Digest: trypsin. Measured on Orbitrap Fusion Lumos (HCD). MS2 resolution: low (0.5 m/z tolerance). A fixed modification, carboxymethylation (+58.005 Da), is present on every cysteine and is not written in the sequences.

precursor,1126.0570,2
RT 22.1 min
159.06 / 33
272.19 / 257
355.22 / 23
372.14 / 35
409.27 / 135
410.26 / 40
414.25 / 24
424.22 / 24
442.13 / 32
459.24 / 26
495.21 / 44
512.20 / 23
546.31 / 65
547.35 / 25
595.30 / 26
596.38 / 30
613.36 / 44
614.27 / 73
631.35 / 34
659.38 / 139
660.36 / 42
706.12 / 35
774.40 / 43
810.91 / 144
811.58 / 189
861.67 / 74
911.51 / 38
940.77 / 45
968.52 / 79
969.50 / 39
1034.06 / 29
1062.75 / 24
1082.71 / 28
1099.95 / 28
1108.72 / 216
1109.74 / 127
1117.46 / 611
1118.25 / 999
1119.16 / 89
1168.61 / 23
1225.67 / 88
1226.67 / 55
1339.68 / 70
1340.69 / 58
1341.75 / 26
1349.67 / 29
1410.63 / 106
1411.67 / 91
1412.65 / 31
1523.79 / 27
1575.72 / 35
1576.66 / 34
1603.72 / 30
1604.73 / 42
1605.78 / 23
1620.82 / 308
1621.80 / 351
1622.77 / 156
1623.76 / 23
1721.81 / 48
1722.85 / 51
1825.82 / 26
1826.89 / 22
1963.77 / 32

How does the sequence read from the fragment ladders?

Neutral mass 2250.099 Da (precursor m/z 1126.0570, 2+).

y ladder (C-terminus first), start = water + proton (19.018):
y2 272.19: +253.17 = a gap (could be P + R, in either order)
y3 409.27: +137.08 = H
y4 546.31: +137.04 = H
y5 659.38: +113.07 = L/I
y6 774.40: +115.02 = D
y7 911.51: +137.11 = H
y8 968.52: +57.01 = G
y10 1168.61: +200.09 = a gap (could be A + E, or L/I + S, or T + V, in either order)
y11 1225.67: +57.06 = G
y12 1339.68: +114.01 = N
y13 1410.63: +70.95 = A
y14 1523.79: +113.16 = L/I
y15 1620.82: +97.03 = P
y16 1721.81: +100.99 = T
From the last y ion up to MH+: 529.30 = a gap of unknown composition

b-ion series, N-terminus onward, starting at 1.007 (a proton):
b? 372.14: +371.13 = a gap of unknown composition
b? 459.24: +87.10 = S
b? 631.35: +172.11 = a gap (could be A + T, or D + G, in either order)
b? 1340.69: +709.34 = a gap of unknown composition

b 459.24 plus y 1721.81 differs from the neutral mass plus two protons by 71.06 = A

That gives <371.13>SATPLANG<200.09>GHDLHH<253.17>; these steps do not settle the rest. Read L as L or I.

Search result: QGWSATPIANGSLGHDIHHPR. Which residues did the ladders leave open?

- QGW: calculated 371.159, observed 371.13
- SL: calculated 200.116, observed 200.09
- PR: calculated 253.154, observed 253.17
The whole peptide comes to 2250.104 Da, against 2250.099 measured.

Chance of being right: 99%
Fragment matches: {"imm W": 159.06, "y2": 272.19, "b3-17": 355.22, "b3": 372.14, "y3": 409.27, "y3 M+1": 410.26, "b4-17": 442.13, "b4": 459.24, "b5-18": 512.20, "y4": 546.31, "y4 M+1": 547.35, "b6-17": 614.27, "b6": 631.35, "y5": 659.38, "y5 M+1": 660.36, "y13^2+": 706.12, "y6": 774.40, "y15^2+": 810.91, "y16^2+": 861.67, "y7": 911.51, "y8": 968.52, "y8 M+1": 969.50, "precursor-18^2+": 1117.46, "y10": 1168.61, "y11": 1225.67, "y11 M+1": 1226.67, "y12": 1339.68, "b14": 1340.69, "b14 M+1": 1341.75, "y13": 1410.63, "y13 M+1": 1411.67, "y14": 1523.79, "b16-17": 1575.72, "b16-17 M+1": 1576.66, "y15": 1620.82, "y15 M+1": 1621.80, "y16": 1721.81, "y16 M+1": 1722.85, "b18-17": 1825.82, "b18-17 M+1": 1826.89}